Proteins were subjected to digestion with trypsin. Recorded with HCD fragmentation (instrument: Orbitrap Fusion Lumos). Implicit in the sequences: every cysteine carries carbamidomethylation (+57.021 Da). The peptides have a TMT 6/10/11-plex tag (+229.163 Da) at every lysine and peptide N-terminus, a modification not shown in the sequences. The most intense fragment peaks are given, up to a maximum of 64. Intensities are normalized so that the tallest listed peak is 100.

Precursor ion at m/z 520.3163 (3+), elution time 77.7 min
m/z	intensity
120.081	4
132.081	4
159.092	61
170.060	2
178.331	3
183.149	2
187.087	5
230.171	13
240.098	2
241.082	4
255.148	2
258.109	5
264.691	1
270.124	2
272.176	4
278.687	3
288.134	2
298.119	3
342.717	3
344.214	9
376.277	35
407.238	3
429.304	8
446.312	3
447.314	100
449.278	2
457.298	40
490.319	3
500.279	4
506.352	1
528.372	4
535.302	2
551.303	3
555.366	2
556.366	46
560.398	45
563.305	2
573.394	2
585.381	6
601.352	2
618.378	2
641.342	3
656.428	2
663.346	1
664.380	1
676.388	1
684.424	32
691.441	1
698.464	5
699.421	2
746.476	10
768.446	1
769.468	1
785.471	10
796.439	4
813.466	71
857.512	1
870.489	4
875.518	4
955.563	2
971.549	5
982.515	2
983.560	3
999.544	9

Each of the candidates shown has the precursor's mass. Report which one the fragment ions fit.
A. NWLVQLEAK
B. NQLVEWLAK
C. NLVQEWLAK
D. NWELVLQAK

Choice C (NLVQEWLAK).

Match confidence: 99%
Explained peaks: 159.09 [imm. W], 230.17 [whole tag], 240.10 [internal QE-H2O], 258.11 [internal QE], 344.21 [b1], 376.28 [y1], 429.30 [a2], 447.31 [y2], 457.30 [b2], 528.37 [a3], 556.37 [b3], 560.40 [y3], 656.43 [a4], 684.42 [b4], 746.48 [y4], 785.47 [a5], 796.44 [b5-NH3], 813.47 [b5], 857.51 [y5-H2O], 875.52 [y5], 971.55 [a6], 982.52 [b6-NH3], 999.54 [b6]